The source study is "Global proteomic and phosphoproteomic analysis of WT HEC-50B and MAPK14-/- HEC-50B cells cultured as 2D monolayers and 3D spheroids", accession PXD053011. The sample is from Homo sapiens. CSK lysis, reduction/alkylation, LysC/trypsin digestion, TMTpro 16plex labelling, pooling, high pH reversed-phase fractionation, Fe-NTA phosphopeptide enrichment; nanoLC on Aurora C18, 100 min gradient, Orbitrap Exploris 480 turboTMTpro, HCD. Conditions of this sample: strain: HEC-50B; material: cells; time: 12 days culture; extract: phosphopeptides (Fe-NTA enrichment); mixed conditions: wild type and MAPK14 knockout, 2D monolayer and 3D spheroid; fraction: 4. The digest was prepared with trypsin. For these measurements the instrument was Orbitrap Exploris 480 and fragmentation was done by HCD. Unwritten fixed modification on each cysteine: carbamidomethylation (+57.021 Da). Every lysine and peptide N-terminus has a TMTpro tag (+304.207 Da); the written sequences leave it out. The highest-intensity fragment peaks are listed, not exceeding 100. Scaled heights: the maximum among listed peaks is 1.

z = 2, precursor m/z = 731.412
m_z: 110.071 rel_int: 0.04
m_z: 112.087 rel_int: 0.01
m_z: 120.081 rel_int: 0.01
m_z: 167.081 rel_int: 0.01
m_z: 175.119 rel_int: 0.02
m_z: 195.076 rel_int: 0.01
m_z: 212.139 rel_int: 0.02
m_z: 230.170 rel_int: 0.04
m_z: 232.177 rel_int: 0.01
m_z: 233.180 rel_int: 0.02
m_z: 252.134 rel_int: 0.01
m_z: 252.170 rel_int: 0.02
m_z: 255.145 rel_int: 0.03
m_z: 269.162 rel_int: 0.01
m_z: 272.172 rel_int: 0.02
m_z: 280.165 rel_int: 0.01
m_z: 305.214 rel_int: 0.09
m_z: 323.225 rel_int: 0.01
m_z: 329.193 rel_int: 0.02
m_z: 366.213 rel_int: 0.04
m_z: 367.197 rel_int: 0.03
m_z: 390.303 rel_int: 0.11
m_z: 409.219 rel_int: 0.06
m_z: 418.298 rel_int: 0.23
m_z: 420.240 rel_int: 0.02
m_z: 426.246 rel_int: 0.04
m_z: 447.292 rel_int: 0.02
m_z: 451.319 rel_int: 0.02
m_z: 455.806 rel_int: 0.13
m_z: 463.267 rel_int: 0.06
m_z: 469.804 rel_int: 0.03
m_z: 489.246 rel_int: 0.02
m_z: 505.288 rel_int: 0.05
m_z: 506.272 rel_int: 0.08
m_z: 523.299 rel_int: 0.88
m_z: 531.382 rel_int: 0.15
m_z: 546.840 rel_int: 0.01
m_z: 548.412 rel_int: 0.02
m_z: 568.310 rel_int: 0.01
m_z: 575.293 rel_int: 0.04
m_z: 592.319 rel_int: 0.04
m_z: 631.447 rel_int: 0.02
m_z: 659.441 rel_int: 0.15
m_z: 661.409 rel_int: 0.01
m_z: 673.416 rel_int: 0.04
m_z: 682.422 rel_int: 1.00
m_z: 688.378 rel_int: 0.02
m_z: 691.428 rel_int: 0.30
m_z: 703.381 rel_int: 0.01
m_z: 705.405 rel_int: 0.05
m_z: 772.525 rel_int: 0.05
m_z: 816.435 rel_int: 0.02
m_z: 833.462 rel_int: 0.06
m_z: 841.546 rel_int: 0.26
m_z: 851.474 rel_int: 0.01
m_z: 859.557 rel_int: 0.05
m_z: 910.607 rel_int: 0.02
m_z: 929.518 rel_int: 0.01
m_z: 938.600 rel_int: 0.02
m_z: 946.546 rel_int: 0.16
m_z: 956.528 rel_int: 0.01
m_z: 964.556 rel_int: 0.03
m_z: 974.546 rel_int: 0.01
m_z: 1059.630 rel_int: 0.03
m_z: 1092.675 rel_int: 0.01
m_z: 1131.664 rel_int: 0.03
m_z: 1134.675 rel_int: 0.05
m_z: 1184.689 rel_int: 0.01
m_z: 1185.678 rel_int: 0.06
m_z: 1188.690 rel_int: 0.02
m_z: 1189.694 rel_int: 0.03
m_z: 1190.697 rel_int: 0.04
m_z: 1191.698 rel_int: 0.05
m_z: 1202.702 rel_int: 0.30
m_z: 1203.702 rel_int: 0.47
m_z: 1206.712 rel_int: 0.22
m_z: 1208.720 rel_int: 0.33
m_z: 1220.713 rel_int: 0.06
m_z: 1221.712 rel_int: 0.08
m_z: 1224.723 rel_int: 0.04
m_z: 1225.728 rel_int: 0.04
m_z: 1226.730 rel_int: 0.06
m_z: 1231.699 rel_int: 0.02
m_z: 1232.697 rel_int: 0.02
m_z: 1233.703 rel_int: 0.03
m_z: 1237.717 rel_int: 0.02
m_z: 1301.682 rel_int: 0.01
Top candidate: ILQLS[+79.9663]PPGPR
ID confidence: firm
PTMs: phosphorylation on S5 | Elemental formula: C57[13C]7H110N15[15N]2O19P | Calculated monoisotopic mass: 1460.8077 Da | Precursor neutral mass: 1460.809 Da | Peptide ends: one end was not made by the enzyme | Order not fixed by the main ion series: none
What each peak is: 682.422: parent-H3PO4++, 523.299: y5, 841.546: b5-H3PO4, 418.298: b1, 946.546: y9-H3PO4, 659.441: b3, 531.382: b2, 390.303: a1, 305.214: intact tag, 506.272: y5-NH3, 833.462: y8-H3PO4, 409.219: y4-NH3, 705.405: y7-H3PO4, 772.525: b4, 426.246: y4, 592.319: y6-H3PO4, 255.145: y2-NH3, 631.447: a3, 175.119: y1, 329.193: y3, 272.172: y2, 938.600: b6-H3PO4, 112.087: immonium R-NH3, 252.134: internal PPG, 1092.675: b8-H3PO4